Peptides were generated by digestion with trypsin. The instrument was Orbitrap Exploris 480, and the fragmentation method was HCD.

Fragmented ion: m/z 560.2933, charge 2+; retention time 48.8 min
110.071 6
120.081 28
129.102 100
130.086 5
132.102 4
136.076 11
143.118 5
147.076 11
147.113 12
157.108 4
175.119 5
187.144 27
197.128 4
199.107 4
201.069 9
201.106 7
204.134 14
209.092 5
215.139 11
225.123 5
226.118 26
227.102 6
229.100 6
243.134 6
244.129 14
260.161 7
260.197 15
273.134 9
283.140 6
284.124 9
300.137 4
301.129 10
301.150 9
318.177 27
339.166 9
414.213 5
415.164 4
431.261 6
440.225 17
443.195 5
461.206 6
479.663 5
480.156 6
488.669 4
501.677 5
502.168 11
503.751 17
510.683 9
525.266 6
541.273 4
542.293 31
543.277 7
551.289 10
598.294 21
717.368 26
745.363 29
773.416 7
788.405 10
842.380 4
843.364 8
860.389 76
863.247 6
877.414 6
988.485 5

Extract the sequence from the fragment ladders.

The precursor ion at m/z 560.2933 carries charge 2+, so its neutral mass is 1118.572 Da.

b ladder, read from the N-terminal end, beginning with a proton (1.007):
b(n) 440.225: +439.218 = a gap, left open
b(n) 541.273: +101.048 = T
b(n) 598.294: +57.021 = G
b(n) 745.363: +147.069 = F
b(n) 860.389: +115.026 = D
b(n) 988.485: +128.096 = K
Subtracting water and the last b ion from MH+: 113.08 = L/I

The steps fix [439.218]TGFDKL, where a mass stands for residues that they leave open. L = Leu or Ile.

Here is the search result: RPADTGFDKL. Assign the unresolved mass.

439.218 = RPAD (calculated 439.218)
The peptide's calculated mass is 1118.572 Da.

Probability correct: 99%
Fragment ions: 120.081 is Imm-F, 132.102 is y1, 260.197 is y2, 284.124 is int PAD, 440.225 is b4, 541.273 is b5, 551.289 is parent-H2O++, 598.294 is b6, 717.368 is a7, 745.363 is b7, 842.380 is b8-H2O, 843.364 is b8-NH3, 860.389 is b8, 988.485 is b9